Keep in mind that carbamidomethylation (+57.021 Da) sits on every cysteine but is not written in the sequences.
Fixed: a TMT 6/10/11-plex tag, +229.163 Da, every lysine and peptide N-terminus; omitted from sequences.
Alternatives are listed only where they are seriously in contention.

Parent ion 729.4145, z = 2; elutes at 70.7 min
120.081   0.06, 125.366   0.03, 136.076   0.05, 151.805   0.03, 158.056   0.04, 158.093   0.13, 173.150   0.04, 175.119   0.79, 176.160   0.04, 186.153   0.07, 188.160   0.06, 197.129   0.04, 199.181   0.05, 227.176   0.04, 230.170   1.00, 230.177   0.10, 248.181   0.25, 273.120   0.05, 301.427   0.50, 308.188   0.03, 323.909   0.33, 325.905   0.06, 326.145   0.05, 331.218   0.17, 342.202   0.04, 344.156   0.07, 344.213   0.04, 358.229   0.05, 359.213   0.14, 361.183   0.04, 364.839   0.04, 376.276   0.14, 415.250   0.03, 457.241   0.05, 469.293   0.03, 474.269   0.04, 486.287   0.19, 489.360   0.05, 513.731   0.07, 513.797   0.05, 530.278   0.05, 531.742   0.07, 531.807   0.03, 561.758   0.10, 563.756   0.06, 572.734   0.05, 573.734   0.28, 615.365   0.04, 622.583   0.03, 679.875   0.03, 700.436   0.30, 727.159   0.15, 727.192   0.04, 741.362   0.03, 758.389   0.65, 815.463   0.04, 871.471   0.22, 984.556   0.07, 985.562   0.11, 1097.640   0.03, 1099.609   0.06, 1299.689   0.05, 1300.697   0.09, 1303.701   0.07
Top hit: ENGIDIILADR - 99%
PTMs: only the fixed ones; Elemental formula: C60[13C]4H109N16[15N]O21; Monoisotopic mass: 1456.8088 Da; Precursor error: +3.8 ppm; Matched intensity: 53%; Bond coverage: 9 of 10; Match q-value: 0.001; Protein match: Unconventional myosin-X (Myo10, F8VQB6); Position in protein: 1280-1290; Species: Mus musculus
Assignments:
120.081   0.06 "unassigned", 125.366   0.03 "unassigned", 136.076   0.05 "unassigned", 151.805   0.03 "unassigned", 158.056   0.04 "unassigned", 158.093   0.13 "y1-17", 173.150   0.04 "unassigned", 175.119   0.79 "y1", 176.160   0.04 "unassigned", 186.153   0.07 "unassigned", 188.160   0.06 "unassigned", 197.129   0.04 "unassigned", 199.181   0.05 "unassigned", 227.176   0.04 "unassigned", 230.170   1.00 "intact tag", 230.177   0.10 "unassigned", 248.181   0.25 "unassigned", 273.120   0.05 "y2-17", 301.427   0.50 "unassigned", 308.188   0.03 "unassigned", 323.909   0.33 "unassigned", 325.905   0.06 "unassigned", 326.145   0.05 "unassigned", 331.218   0.17 "a1", 342.202   0.04 "int(IDI)", 344.156   0.07 "y3-17", 344.213   0.04 "unassigned", 358.229   0.05 "unassigned", 359.213   0.14 "b1", 361.183   0.04 "y3", 364.839   0.04 "unassigned", 376.276   0.14 "unassigned", 415.250   0.03 "unassigned", 457.241   0.05 "y4-17", 469.293   0.03 "unassigned", 474.269   0.04 "y4", 486.287   0.19 "unassigned", 489.360   0.05 "unassigned", 513.731   0.07 "unassigned", 513.797   0.05 "unassigned", 530.278   0.05 "b3", 531.742   0.07 "unassigned", 531.807   0.03 "unassigned", 561.758   0.10 "unassigned", 563.756   0.06 "unassigned", 572.734   0.05 "unassigned", 573.734   0.28 "unassigned", 615.365   0.04 "unassigned", 622.583   0.03 "unassigned", 679.875   0.03 "unassigned", 700.436   0.30 "y6", 727.159   0.15 "unassigned", 727.192   0.04 "unassigned", 741.362   0.03 "b5-17", 758.389   0.65 "b5", 815.463   0.04 "y7", 871.471   0.22 "b6", 984.556   0.07 "b7", 985.562   0.11 "y9", 1097.640   0.03 "b8", 1099.609   0.06 "y10", 1299.689   0.05 "unassigned", 1300.697   0.09 "unassigned", 1303.701   0.07 "unassigned"

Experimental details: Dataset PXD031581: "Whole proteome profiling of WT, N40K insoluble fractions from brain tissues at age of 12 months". Taxon: Mus musculus. Experimental condition: run type: fraction series; material: hippocampus; time: 12 months of age; extract: RIPA-insoluble fraction (8 M urea, 2% SDS); tmt mix: wild type and N40K transgenic; fraction: 33. Proteins were proteolysed with trypsin. Fragmentation by HCD; spectra measured on Q Exactive HF.